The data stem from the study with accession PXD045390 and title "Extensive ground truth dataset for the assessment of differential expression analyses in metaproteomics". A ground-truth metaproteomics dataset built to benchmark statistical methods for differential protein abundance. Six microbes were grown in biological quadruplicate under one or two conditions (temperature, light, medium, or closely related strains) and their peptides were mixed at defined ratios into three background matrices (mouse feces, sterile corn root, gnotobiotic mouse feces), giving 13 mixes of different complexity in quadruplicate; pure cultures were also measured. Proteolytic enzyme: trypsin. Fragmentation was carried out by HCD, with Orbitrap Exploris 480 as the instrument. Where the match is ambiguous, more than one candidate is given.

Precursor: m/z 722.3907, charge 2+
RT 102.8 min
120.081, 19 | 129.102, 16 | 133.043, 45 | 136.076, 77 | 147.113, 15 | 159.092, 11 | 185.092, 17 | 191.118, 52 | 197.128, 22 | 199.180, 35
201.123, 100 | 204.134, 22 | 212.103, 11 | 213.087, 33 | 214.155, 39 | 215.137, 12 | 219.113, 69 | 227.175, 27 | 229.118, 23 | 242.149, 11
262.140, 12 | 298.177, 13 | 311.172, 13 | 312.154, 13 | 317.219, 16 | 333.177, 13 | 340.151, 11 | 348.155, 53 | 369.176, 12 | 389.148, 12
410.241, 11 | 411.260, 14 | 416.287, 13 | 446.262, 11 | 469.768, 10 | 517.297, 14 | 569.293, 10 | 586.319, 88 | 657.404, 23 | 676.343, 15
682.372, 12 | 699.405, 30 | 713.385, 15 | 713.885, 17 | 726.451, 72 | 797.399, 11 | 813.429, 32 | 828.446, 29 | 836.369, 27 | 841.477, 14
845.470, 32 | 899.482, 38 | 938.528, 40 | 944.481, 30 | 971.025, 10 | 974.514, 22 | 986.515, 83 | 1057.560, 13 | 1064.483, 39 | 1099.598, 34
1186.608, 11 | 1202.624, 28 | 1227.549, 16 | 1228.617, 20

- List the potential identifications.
  QIDLESQIAALDK (confident)

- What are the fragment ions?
  a2 214.16
y8 845.47
y8-NH3 828.45
y11 1202.62
y9 974.51
parent-H2O(2+) 13C 713.89
y1-H2O 129.10
y1 147.11
parent-H2O(2+) 713.39
y5 517.30
y2 262.14
y4 446.26
b2 242.15
b3-NH3 340.15
Further peaks fit a co-eluting peptide: DIC(+57.02)PNHVLDYPDPNVVIGK (3+), giving y2 204.13, b2 229.12, y3 317.22, b3 389.15, y4 416.29, y7 726.45, b7 836.37, y8 841.48, y9 938.53, b9 1064.48, b10 1227.55